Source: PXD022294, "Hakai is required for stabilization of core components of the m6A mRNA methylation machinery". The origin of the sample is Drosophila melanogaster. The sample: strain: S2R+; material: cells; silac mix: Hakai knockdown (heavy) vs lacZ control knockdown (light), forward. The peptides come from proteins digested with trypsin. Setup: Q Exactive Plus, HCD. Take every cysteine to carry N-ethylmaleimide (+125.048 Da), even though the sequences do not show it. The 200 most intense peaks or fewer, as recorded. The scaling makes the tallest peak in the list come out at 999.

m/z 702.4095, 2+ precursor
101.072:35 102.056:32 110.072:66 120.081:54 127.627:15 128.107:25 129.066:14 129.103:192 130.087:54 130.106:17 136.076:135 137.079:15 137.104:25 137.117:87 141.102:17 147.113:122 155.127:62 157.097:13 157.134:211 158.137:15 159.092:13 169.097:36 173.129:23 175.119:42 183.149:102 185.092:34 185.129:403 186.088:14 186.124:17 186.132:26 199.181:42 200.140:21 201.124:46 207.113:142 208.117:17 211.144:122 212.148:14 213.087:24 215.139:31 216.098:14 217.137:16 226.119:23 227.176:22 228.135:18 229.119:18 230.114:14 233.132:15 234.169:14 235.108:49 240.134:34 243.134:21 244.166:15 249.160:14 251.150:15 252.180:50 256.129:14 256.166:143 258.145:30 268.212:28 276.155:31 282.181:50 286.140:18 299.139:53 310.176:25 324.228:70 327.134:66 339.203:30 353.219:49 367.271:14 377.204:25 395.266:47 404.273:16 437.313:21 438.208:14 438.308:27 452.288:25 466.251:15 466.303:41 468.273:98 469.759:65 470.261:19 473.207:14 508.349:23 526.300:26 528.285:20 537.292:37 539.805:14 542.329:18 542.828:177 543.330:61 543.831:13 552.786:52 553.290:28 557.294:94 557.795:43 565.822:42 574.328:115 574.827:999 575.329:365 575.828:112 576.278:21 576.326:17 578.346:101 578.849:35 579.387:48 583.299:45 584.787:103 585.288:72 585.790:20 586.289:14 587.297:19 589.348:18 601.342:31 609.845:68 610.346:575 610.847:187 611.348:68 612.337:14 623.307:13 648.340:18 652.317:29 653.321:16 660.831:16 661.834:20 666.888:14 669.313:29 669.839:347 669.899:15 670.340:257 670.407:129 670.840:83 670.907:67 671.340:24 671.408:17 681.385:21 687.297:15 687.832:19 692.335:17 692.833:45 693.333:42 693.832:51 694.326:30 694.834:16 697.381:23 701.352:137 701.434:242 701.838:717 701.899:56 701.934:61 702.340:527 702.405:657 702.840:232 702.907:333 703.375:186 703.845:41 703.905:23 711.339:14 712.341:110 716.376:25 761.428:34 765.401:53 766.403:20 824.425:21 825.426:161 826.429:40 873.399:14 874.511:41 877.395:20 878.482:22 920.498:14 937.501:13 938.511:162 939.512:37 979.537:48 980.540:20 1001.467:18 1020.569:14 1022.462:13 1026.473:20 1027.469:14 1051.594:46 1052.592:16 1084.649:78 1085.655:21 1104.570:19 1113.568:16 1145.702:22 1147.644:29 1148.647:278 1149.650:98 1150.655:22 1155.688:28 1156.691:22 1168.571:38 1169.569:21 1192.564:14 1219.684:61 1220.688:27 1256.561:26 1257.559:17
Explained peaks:
155.13  y_1+ +K[+8.0142]
468.27  y_3+ +M[+15.9949]R[+10.0083]
583.30  y_4+ +D
712.34  y_5+ +E
825.43  y_6+ +L
938.51  y_7+ +L
469.76  y_7++
1051.59  y_8+ +I
526.30  y_8++
1148.65  y_9+ +P
574.83  y_9++
1219.68  y_10+ +A
610.35  y_10++
666.89  y_11++ +I
185.13  b_2+ +AI
256.17  b_3+ +A
353.22  b_4+ +P
466.30  b_5+ +I
579.39  b_6+ +L
137.12  y_1-H2O+
404.27  y_3-CH4SO+
648.34  y_5-CH4SO+
694.33  y_5-H2O+
761.43  y_6-CH4SO+
874.51  y_7-CH4SO+
920.50  y_7-H2O+
1084.65  y_9-CH4SO+
542.83  y_9-CH4SO++
565.82  y_9-H2O++
1155.69  y_10-CH4SO+
578.35  y_10-CH4SO++
601.34  y_10-H2O++
157.13  a_2+
438.31  a_5+
670.41  precursor-CH4SO++
702.41  precursor++
141.10  int(AP-CO)
169.10  int(AP)
183.15  int(PI-CO)
199.18  int(IL-CO)
211.14  int(PI)
215.14  int(LE-CO)
227.18  int(IL)
243.13  int(LE)
282.18  int(IAP)
324.23  int(PIL)
395.27  int(IAPI)
437.31  int(PILL)
681.39  int(PILLED)
102.06  immonium E
158.14  a_2+ isotope
186.13  b_2+ isotope
212.15  int(PI) isotope
470.26  y_7++ isotope
543.33  y_9-CH4SO++ isotope
543.83  y_9-CH4SO++ 2nd isotope
575.33  y_9++ isotope
575.83  y_9++ 2nd isotope
576.33  y_9++ 3rd isotope
578.85  y_10-CH4SO++ isotope
610.85  y_10++ isotope
611.35  y_10++ 2nd isotope
670.91  precursor-CH4SO++ isotope
671.41  precursor-CH4SO++ 2nd isotope
702.91  precursor++ isotope
826.43  y_6+ isotope
939.51  y_7+ isotope
1052.59  y_8+ isotope
1085.66  y_9-CH4SO+ isotope
1149.65  y_9+ isotope
1150.66  y_9+ 2nd isotope
1156.69  y_10-CH4SO+ isotope
1220.69  y_10+ isotope
Sequences that fit: {"AIAPILLEDM[+15.9949]R[+10.0083]K[+8.0142]": "99%"}
Modifications: oxidation on M10, a heavy SILAC label on R11 and a heavy SILAC label on K12
Monoisotopic mass: 1402.7973 Da
Mass error: +5.1 ppm
Matched intensity: 53%
Backbone bonds with an ion: 10 of 11
Protein match: Integrator complex subunit 11 (IntS11, Q9VAH9)
Residues: 98-109
Organism: Drosophila melanogaster